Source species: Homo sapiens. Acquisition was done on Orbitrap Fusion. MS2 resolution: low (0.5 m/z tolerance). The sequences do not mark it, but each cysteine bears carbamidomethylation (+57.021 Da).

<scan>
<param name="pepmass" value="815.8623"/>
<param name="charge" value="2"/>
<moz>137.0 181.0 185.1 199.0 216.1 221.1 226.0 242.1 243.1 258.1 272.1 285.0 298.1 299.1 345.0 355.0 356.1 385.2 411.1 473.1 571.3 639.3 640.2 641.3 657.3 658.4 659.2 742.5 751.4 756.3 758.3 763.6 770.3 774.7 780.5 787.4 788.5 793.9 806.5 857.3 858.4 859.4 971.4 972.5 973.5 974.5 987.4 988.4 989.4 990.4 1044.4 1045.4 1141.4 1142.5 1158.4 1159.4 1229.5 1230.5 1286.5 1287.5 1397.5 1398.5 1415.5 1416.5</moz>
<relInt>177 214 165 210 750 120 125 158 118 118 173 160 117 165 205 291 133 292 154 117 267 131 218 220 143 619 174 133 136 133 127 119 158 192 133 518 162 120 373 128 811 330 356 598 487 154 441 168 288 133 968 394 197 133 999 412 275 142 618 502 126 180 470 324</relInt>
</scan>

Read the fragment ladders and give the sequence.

The precursor m/z of 815.8623 at charge 2+ translates to a neutral mass of 1629.710 Da.

With water plus a proton (19.018) as the starting point, the y ladder from the C-terminus reads:
y? 185.1: +166.1 = an unassigned stretch
y? 272.1: +87.0 = S
y? 385.2: +113.1 = L/I
y? 571.3: +186.1 = a gap that may be W, or A + D, or E + G, or S + V (this step gives no order)
y? 658.4: +87.1 = S
y? 787.4: +129.0 = E
y? 858.4: +71.0 = A
y? 987.4: +129.0 = E
y? 1044.4: +57.0 = G
y? 1158.4: +114.0 = N
y? 1229.5: +71.1 = A
y? 1286.5: +57.0 = G
y? 1415.5: +129.0 = E
Subtracting the last y ion from MH+: 215.2 = a gap that may be K/Q + S, or N + T (this step gives no order)

We read the b series from the N-terminus, starting from a proton (1.007):
b2 216.1: +215.1 = a gap that may be K/Q + S, or N + T (this step gives no order)
b3 345.0: +128.9 = E
b? 473.1: +128.1 = a gap that may be K/Q, or A + G (this step gives no order)

From these steps alone: (215.1 Da)EGANGEAES(186.1 Da)LS(166.1 Da). L = Leu or Ile.

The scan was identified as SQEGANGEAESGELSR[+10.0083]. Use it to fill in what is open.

SQ accounts for the 215.1 gap (calc. 215.091).
GE accounts for the 186.1 gap (calc. 186.064).
R[+10.0083] accounts for the 166.1 gap (calc. 166.109).
Calculated mass 1629.711 Da; observed 1629.710 Da.

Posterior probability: 99%
Identified fragments:
| m/z | ion |
|---|---|
| 185.1 | y1 |
| 199.0 | b2-NH3 |
| 216.1 | b2 |
| 272.1 | y2 |
| 345.0 | b3 |
| 385.2 | y3 |
| 473.1 | b5 |
| 571.3 | y5 |
| 640.2 | y6-H2O |
| 641.3 | y6-NH3 |
| 658.4 | y6 |
| 659.2 | y6 isotope |
| 756.3 | b8-NH3 |
| 770.3 | y7-NH3 |
| 787.4 | y7 |
| 788.5 | y7 isotope |
| 806.5 | precursor-H2O++ |
| 858.4 | y8 |
| 859.4 | y8 isotope |
| 987.4 | y9 |
| 988.4 | y9 isotope |
| 1044.4 | y10 |
| 1045.4 | y10 isotope |
| 1141.4 | y11-NH3 |
| 1142.5 | y11-NH3 isotope |
| 1158.4 | y11 |
| 1159.4 | y11 isotope |
| 1229.5 | y12 |
| 1230.5 | y12 isotope |
| 1286.5 | y13 |
| 1287.5 | y13 isotope |
| 1397.5 | y14-H2O |
| 1415.5 | y14 |
| 1416.5 | y14 isotope |